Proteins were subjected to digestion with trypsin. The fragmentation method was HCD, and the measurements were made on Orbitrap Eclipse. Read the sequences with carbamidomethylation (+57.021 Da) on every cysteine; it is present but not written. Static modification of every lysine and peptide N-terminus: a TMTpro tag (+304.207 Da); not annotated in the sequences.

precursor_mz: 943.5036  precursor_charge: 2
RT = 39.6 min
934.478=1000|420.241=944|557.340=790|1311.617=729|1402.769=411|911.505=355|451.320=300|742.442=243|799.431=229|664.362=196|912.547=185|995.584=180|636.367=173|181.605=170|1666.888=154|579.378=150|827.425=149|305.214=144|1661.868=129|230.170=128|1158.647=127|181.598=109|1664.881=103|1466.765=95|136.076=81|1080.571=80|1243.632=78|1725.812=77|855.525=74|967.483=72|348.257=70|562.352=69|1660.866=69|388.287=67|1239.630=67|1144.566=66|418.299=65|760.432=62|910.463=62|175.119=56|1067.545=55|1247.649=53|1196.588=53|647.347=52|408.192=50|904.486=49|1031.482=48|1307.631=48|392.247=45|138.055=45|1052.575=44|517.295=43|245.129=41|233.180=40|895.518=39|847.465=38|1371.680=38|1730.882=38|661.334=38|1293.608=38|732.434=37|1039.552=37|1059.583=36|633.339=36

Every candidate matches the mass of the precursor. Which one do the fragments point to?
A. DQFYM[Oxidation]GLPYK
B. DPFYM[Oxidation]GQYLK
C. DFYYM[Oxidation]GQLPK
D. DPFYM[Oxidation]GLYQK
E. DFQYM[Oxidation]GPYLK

D fits best. Matched b and y ions per candidate: 3 for A, 10 for B, 3 for C, 14 for D and 3 for E.

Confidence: near certain
Fragment ions:
Imm-Y: 136.076
whole tag: 305.214
a1+: 392.247
int. PFY: 408.192
b1+: 420.241
y1+: 451.320
b2+: 517.295
y2-NH3+: 562.352
y2+: 579.378
a3+: 636.367
b3+: 664.362
y3+: 742.442
a4+: 799.431
b4+: 827.425
y4+: 855.525
y5-NH3+: 895.518
b5-CH4SO+: 910.463
p-CH4SO++: 911.505
y5+: 912.547
b6-CH4SO+: 967.483
y6-CH4SO+: 995.584
b6+: 1031.482
y6+: 1059.583
b7-CH4SO+: 1080.571
b7+: 1144.566
y7-CH4SO+: 1158.647
b8-CH4SO+: 1243.632
b8+: 1307.631
y9-CH4SO+: 1402.769
y9+: 1466.765